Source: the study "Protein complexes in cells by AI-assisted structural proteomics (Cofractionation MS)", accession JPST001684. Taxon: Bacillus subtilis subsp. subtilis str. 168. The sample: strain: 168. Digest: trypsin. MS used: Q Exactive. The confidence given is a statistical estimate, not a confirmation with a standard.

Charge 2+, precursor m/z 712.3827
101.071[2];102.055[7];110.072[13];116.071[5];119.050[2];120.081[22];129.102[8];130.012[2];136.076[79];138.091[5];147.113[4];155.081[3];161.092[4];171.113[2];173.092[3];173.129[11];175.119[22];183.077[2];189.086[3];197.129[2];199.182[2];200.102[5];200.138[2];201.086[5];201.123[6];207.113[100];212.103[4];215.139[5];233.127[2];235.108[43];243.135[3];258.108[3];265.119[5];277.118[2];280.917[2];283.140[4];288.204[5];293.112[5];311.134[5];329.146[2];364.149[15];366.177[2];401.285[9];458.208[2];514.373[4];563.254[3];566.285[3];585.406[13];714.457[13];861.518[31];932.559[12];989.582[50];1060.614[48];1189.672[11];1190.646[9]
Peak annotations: 102.055 is immonium E | 120.081 is immonium F | 136.076 is immonium Y | 173.092 is int. EA-CO | 175.119 is y1 | 183.077 is int. EA-H2O | 200.102 is int. AGA | 201.086 is int. EA | 207.113 is a2 | 235.108 is b2 | 258.108 is int. EAG | 265.119 is int. YE-CO | 277.118 is int. FE | 288.204 is y2 | 293.112 is int. YE | 329.146 is int. EAGA | 364.149 is b3 | 401.285 is y3 | 514.373 is y4 | 563.254 is b6 | 585.406 is y5 | 714.457 is y6 | 861.518 is y7 | 932.559 is y8 | 989.582 is y9 | 1060.614 is y10 | 1189.672 is y11
Proposed peptide: AYEAGAFEAILLR
Estimated probability: 0.99
Mods: none | Calculated monoisotopic mass: 1422.7507 Da | Matched intensity: 82% | Backbone bonds with an ion: 11 of 12 | Organism: Bacillus subtilis | Neutral mass: 1422.751 Da | Stretches of unproven order: A1-Y2